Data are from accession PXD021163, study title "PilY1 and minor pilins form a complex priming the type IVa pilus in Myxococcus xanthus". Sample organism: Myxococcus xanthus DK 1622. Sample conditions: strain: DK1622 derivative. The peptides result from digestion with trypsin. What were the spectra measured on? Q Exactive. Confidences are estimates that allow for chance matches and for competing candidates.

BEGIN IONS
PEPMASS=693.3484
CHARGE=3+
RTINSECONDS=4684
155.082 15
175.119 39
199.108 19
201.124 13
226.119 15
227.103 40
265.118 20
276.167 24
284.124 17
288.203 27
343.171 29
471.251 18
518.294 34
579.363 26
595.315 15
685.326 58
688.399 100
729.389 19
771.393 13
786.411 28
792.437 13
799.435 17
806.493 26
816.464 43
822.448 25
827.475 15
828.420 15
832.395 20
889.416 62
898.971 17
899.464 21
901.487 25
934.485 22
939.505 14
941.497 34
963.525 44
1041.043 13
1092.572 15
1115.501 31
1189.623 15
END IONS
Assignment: ARN(deam)AGVDFGPEFQGITELR, probability 95%
Formula: C91H140N26O30; Calculated mass: 2077.0229 Da; Cleavages seen: 11 of 18; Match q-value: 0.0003; Protein match: Non-ribosomal peptide synthase/polyketide synthase (MXAN_4299, Q1D4E9); Location: 2199-2217; Taxon: Myxococcus xanthus; Measured neutral mass: 2077.023 Da
Fragment annotation: 175.119 y1, 288.203 y2, 518.294 y4, 688.399 y6, 816.464 y7, 963.525 y8, 1092.572 y9, 1189.623 y10, 595.315 y10++, 343.171 b3, 685.326 b7, 832.395 b8, 889.416 b9, 799.435 y7-NH3, 155.082 internal-GP, 199.108 internal-PE-CO, 227.103 internal-PE, 284.124 internal-GPE